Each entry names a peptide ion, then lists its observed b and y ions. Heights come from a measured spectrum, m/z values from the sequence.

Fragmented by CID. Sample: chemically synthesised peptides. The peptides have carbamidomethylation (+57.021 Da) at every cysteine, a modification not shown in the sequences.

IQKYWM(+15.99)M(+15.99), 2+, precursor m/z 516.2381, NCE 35
{790.326, 999} [y5] / {499.168, 509} [y3] /
{242.150, 280} [b2] / {662.231, 190} [y4] /
{918.385, 140} [y6] / {313.089, 120} [y2] /
{459.696, 110} [y6^2] / {866.423, 110} [b6] /
{166.053, 80} [y1] / {719.388, 80} [b5] /
{533.308, 70} [b4] / {370.245, 50} [b3] /
{433.715, 20} [b6^2]

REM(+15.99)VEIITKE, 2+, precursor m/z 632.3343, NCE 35
{887.466, 999} [b7] / {988.513, 669} [b8] /
{774.381, 350} [b6] / {377.203, 220} [y3] /
{661.297, 200} [b5] / {494.760, 170} [b8^2] /
{276.155, 150} [y2] / {603.371, 120} [y5] /
{490.287, 90} [y4] / {532.255, 50} [b4] /
{558.808, 50} [b9^2] / {387.694, 20} [b6^2] /
{444.236, 20} [b7^2] / {1116.608, 20} [b9] /
{433.186, 10} [b3]

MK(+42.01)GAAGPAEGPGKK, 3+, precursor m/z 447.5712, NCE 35
{520.280, 999} [y12^2] / {605.333, 460} [y13^2] /
{430.212, 370} [b4] / {429.282, 360} [y4] /
{428.205, 220} [b9^2] / {558.270, 200} [b6] /
{302.153, 190} [b2] / {420.732, 140} [y9^2] /
{597.800, 120} [b13^2] / {486.303, 110} [y5] /
{392.222, 80} [y8^2] / {328.165, 70} [b7^2] /
{615.346, 70} [y6] / {491.769, 60} [y11^2] /
{456.251, 50} [y10^2] / {533.753, 50} [b12^2] /
{147.113, 40} [y1] / {359.175, 40} [b3] /
{501.249, 40} [b5] / {726.360, 40} [b8] /
{243.655, 30} [y5^2] / {275.208, 30} [y2] /
{279.639, 30} [b6^2] / {332.229, 30} [y3] /
{363.684, 30} [b8^2] / {505.242, 30} [b11^2] /
{686.383, 30} [y7] / {215.610, 20} [b4^2] /
{251.128, 20} [b5^2] / {308.177, 20} [y6^2] /
{783.436, 20} [y8] / {343.695, 10} [y7^2] /
{655.323, 10} [b7] / {855.403, 10} [b9]

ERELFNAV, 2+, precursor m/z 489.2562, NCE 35
{430.717, 999} [b7^2] / {860.426, 440} [b7] /
{528.278, 160} [b4] / {675.346, 160} [b5] /
{789.389, 160} [b6] / {424.735, 120} [y7^2] /
{189.123, 100} [y2] / {303.166, 100} [y3] /
{450.235, 100} [y4] / {286.151, 60} [b2] /
{395.198, 60} [b6^2] / {415.194, 60} [b3]